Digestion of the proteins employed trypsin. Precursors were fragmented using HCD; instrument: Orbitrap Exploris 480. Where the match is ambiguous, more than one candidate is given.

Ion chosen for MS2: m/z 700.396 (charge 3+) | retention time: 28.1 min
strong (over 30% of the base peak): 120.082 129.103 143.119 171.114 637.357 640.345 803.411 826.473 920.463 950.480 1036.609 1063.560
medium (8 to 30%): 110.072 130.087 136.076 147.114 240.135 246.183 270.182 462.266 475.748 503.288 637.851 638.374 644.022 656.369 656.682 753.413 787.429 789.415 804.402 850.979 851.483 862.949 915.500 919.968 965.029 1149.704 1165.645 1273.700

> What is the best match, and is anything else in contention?
AVVEKGIEPLLFYHQEVK
Confidence: firm

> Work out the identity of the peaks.
- imm H, 110.072
- imm F, 120.082
- y1-H2O, 129.103
- y1-NH3, 130.087
- imm Y, 136.076
- a2, 143.119
- y1, 147.114
- b2, 171.114
- y2, 246.183
- b3, 270.182
- b9 2+, 462.266
- y7 2+, 475.748
- y4, 503.288
- y10 2+, 637.357
- y5, 640.345
- y6, 803.411
- b8, 826.473
- y14 2+, 850.979
- y14 2+ isotope, 851.483
- y15 2+, 915.500
- y7, 950.480
- y16 2+, 965.029
- b10, 1036.609
- y8, 1063.560
- b11, 1149.704
- y10, 1273.700

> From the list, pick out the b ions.
b2, b3, b8, b9, b10 and b11.

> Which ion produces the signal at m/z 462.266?
Identity of m/z 462.266: b9 2+ - the first 9 residues (AVVEKGIEP), charge 2+.

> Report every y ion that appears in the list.
y1, y2, y4, y5, y6, y7, y8, y10, y14, y15 and y16.

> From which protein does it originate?
ATP-dependent Clp protease ATP-binding subunit ClpX (clpX, A0A4P6I2L7, Solidesulfovibrio carbinolicus), residues 398 to 415.